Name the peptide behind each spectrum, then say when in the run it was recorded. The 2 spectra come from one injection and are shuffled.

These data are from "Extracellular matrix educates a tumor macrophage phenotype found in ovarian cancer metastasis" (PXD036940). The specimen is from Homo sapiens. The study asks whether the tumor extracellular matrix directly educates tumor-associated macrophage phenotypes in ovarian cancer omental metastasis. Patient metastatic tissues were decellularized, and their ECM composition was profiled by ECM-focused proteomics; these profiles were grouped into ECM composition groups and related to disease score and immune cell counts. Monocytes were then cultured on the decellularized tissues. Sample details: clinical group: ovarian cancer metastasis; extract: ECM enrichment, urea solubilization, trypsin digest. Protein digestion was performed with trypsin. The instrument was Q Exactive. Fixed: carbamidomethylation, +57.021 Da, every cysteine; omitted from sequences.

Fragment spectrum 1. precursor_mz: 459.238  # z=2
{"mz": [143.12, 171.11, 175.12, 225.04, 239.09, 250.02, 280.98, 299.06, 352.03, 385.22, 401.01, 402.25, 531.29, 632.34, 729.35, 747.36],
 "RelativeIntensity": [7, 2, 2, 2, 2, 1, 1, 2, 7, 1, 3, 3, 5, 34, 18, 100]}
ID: AVDTENIR
Confidence: 99%
Alternative assignments: n/a
What each peak is:
m/z 143.12: a2
m/z 171.11: b2
m/z 175.12: y1
m/z 385.22: y3-NH3
m/z 402.25: y3
m/z 531.29: y4
m/z 632.34: y5
m/z 729.35: y6-H2O
m/z 747.36: y6
Eluted at 29.3 min

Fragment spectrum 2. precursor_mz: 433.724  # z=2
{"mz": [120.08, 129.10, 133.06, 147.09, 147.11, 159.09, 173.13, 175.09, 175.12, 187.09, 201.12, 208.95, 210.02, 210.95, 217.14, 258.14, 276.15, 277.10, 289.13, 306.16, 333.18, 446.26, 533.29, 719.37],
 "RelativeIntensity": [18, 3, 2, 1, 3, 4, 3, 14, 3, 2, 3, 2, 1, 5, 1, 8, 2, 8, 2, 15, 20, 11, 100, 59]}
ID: FWSLGEK
Confidence: 99%
Alternative assignments: n/a
What each peak is:
m/z 120.08: imm(F)
m/z 129.10: y1-H2O
m/z 147.11: y1
m/z 159.09: imm(W)
m/z 173.13: internal-SL-CO
m/z 201.12: internal-SL
m/z 258.14: y2-H2O
m/z 276.15: y2
m/z 306.16: a2
m/z 333.18: y3
m/z 446.26: y4
m/z 533.29: y5
m/z 719.37: y6
Eluted at 66.4 min